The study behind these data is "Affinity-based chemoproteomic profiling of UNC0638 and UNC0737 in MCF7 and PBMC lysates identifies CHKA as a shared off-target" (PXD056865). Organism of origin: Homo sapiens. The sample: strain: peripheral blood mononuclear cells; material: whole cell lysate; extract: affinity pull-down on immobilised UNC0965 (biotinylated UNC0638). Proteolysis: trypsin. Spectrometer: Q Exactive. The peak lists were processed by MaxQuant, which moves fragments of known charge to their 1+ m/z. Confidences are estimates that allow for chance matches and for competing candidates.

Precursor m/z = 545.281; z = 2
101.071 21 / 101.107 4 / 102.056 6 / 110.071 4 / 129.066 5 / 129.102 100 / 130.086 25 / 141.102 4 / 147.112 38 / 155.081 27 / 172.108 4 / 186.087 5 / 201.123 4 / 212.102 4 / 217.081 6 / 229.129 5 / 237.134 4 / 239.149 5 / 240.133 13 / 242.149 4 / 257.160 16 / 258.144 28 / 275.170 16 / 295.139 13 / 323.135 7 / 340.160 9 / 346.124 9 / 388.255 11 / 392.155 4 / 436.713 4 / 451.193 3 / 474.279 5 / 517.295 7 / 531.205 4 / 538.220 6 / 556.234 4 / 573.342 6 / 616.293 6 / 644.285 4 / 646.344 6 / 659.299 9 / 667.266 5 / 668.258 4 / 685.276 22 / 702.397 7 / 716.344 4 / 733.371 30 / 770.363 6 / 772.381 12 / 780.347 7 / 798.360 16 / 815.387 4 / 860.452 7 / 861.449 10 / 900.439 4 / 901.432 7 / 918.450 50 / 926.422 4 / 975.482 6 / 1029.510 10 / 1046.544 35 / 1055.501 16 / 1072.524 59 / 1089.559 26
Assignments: 129.102 [y1-H2O] | 918.450 [y8] | 147.112 [y1] | 733.371 [y6] | 258.144 [y2-NH3] | 130.086 [y1-NH3] | 685.276 [b6-NH3] | 101.071 [Q immonium] | 257.160 [y2-H2O] | 275.170 [y2] | 798.360 [b7-NH3] | 388.255 [y3] | 340.160 [b3-NH3] | 346.124 [int. SEE] | 901.432 [y8-NH3] | 517.295 [y4] | 646.344 [y5] | 102.056 [E immonium] | 229.129 [b2] | 716.344 [y6-NH3] | 556.234 [b5-NH3] | 172.108 [b1] | 815.387 [b7] | 212.102 [b2-NH3] | 926.422 [b8-NH3] | 900.439 [y8-H2O] | 101.107 [K immonium]
First choice: (carb)-KGQSEEIQK
Confidence: 90%
PTMs: carbamylation on the N-terminus | Molecular formula: C44H76N14O18 | Explained intensity: 56% | Backbone bonds with an ion: 8 of 8 | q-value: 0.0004 | Protein: Large ribosomal subunit protein eL24 (RPL24, P83731) | Species: Homo sapiens